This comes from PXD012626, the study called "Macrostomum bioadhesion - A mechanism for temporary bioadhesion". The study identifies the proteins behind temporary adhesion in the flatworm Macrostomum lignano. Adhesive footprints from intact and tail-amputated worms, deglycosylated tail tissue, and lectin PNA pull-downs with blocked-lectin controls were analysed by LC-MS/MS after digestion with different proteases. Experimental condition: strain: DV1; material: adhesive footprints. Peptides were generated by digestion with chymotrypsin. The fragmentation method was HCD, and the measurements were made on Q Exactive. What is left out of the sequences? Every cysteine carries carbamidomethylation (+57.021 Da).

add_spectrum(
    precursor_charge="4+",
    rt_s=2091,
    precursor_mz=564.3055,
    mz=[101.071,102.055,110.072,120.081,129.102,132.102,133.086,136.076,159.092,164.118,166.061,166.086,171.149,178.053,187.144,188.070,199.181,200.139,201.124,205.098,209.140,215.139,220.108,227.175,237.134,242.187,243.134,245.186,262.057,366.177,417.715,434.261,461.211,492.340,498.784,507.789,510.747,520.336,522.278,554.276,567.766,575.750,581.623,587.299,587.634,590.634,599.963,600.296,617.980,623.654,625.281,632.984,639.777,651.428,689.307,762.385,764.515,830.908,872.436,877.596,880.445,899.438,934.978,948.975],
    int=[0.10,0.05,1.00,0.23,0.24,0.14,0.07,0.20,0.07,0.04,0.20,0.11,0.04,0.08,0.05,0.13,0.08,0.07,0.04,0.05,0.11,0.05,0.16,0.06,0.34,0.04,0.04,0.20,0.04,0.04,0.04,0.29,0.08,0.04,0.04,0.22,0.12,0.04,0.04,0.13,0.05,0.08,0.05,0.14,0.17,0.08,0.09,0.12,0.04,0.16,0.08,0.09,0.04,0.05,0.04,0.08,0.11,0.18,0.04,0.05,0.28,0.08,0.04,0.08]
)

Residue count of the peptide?
20 residues long.

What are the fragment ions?
y1	132.102
y2	245.186
y5	651.428
y6	764.515
y7	877.596
b2	237.134
b3	366.177
b4	522.278
b8 2+	417.715
b10 2+	510.747
b11 2+	567.766
b12 2+	625.281
b13 2+	689.307
b16 2+	880.445
b16 3+	587.299
b17 2+	948.975
b17 3+	632.984
y2-H2O	227.175
a2	209.140
internal-LIRH	520.336
imm(Q)	101.071
imm(E)	102.055
imm(H)	110.072
b16 3+ isotope	587.634

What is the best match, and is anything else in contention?
VHERPAGSADNDQLIRHILL
Confidence: 99%